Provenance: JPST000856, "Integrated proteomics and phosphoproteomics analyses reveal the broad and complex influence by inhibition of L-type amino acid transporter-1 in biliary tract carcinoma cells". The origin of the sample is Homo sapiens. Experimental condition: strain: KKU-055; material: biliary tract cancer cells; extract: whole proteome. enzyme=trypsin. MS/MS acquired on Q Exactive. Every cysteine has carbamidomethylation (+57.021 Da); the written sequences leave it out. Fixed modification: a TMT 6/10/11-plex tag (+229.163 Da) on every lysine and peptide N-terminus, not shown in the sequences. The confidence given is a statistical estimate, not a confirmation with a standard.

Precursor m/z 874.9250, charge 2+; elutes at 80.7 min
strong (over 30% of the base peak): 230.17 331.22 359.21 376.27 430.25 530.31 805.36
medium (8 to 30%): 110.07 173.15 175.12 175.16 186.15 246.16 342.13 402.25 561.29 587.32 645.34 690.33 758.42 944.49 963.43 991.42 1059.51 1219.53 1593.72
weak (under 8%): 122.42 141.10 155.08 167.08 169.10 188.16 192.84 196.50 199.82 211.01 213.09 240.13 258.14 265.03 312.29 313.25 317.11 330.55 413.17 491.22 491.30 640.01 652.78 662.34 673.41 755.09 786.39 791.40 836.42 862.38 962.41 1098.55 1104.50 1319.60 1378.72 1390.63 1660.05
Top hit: EAMEDGEIDGN[Ammonia-loss]K [0.75]; alternatively something unlisted [0.25]
Measured neutral mass: 1747.835 Da
Assignments:
m/z 376.27: y1+
m/z 530.31: y3+
m/z 645.34: y4+
m/z 758.42: y5+
m/z 944.49: y7+
m/z 1059.51: y8+
m/z 1319.60: y10+
m/z 1390.63: y11+
m/z 359.21: b1+
m/z 430.25: b2+
m/z 561.29: b3+
m/z 690.33: b4+
m/z 805.36: b5+
m/z 862.38: b6+
m/z 991.42: b7+
m/z 1104.50: b8+
m/z 1219.53: b9+
m/z 331.22: a1+
m/z 402.25: a2+
m/z 963.43: a7+
m/z 230.17: tag ion